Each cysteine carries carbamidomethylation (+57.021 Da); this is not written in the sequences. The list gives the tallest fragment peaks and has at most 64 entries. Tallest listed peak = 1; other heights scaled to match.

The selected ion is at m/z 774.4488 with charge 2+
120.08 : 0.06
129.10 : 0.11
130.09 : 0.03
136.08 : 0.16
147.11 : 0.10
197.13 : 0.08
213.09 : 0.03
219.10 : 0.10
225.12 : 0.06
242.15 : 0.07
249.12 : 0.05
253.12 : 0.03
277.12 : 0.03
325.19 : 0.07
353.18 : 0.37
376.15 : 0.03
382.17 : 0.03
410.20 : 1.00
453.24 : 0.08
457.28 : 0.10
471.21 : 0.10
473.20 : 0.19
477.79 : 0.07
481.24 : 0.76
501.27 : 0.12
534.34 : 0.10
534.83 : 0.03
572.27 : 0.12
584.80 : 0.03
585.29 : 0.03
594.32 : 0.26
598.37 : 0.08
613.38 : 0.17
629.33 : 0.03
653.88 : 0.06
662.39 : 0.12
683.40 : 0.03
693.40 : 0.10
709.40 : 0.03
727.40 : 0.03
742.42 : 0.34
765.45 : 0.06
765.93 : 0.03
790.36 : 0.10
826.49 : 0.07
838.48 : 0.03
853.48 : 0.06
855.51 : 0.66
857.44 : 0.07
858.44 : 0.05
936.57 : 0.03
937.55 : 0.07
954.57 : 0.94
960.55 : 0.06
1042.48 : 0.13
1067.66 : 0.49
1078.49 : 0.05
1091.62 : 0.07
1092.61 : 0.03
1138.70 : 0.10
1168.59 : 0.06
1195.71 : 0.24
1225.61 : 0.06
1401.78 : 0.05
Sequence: (-17.03)-QLQGAIVIERPNVK [99%]
Molecular formula: C69H118N20O20 | Precursor error: -0.1 ppm | Matched intensity: 78% | Cleavages seen: 10 of 13 | Protein match: Vacuolar protein sorting-associated protein 4B (VPS4B, O75351)
Identified fragments: [(129.10, "y1-H2O+"), (130.09, "y1-NH3+"), (147.11, "y1+"), (197.13, "a2+"), (225.12, "b2+"), (242.15, "internal LQ"), (325.19, "a3+"), (353.18, "b3+"), (410.20, "b4+"), (453.24, "a5+"), (457.28, "y4+"), (477.79, "y8++"), (481.24, "b5+"), (534.34, "y9++"), (594.32, "b6+"), (598.37, "y11++"), (613.38, "y5+"), (653.88, "y12-NH3++"), (662.39, "y12++"), (693.40, "b7+"), (742.42, "y6+"), (765.45, "parent-H2O++"), (765.93, "parent-NH3++"), (838.48, "y7-NH3+"), (855.51, "y7+"), (936.57, "y8-H2O+"), (937.55, "y8-NH3+"), (954.57, "y8+"), (1067.66, "y9+"), (1091.62, "b10+"), (1138.70, "y10+"), (1195.71, "y11+"), (1401.78, "b13+")]

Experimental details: Sample species: Homo sapiens. Ion dissociation was performed by HCD.